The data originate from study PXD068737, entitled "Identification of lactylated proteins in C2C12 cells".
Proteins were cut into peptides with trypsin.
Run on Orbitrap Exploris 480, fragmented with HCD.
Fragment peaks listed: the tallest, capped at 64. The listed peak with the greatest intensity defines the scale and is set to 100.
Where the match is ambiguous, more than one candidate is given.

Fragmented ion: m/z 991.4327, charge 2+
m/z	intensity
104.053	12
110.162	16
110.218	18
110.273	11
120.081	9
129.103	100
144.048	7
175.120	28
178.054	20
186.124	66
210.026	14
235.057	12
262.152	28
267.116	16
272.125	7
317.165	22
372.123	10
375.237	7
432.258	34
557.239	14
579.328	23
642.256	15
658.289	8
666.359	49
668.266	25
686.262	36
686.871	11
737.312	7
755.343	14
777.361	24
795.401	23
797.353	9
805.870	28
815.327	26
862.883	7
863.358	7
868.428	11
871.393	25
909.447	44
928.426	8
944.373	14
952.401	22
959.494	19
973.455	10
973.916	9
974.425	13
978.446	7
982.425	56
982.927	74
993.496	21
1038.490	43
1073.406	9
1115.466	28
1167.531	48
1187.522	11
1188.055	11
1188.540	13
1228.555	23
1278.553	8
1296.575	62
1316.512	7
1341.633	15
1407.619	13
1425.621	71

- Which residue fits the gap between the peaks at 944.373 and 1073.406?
  The residue mass of glutamate (E) is 129.043, which matches the gap of 129.033.

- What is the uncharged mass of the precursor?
  Computed: 1980.851 Da. Method: (m/z − 1.00728) × 2.

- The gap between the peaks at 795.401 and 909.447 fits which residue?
  gap=114.046; residue=asparagine (N); residue mass=114.043

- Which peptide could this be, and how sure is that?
  [-17.0265]-QEMGKEEEENESFGLSR
Match probability: 99%
Also possible: none

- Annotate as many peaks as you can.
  [(104.05, "imm M"), (120.08, "imm F"), (175.12, "y1"), (186.12, "internal GK"), (262.15, "y2"), (317.17, "internal MGK"), (372.12, "b3"), (375.24, "y3"), (432.26, "y4"), (557.24, "b5"), (579.33, "y5"), (666.36, "y6"), (777.36, "y13^2"), (795.40, "y7"), (797.35, "y14-17^2"), (805.87, "y14^2"), (815.33, "b7"), (862.88, "y15-17^2"), (871.39, "y15^2"), (909.45, "y8"), (944.37, "b8"), (982.43, "p-18^2"), (982.93, "p-18^2 13C"), (1038.49, "y9"), (1073.41, "b9"), (1167.53, "y10"), (1278.55, "y11-18"), (1296.58, "y11"), (1407.62, "y12-18"), (1425.62, "y12")]

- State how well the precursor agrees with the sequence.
  The calculated m/z comes out at 991.4258, for an error of +6.9 ppm.

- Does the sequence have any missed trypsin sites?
  The sequence shows 1: after K5.

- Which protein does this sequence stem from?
  Nexilin (Nexn, Q7TPW1), residues 344 to 360.

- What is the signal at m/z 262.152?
  The annotation at m/z 262.152 is y2, which stands for the last 2 residues (SR), charge 1+.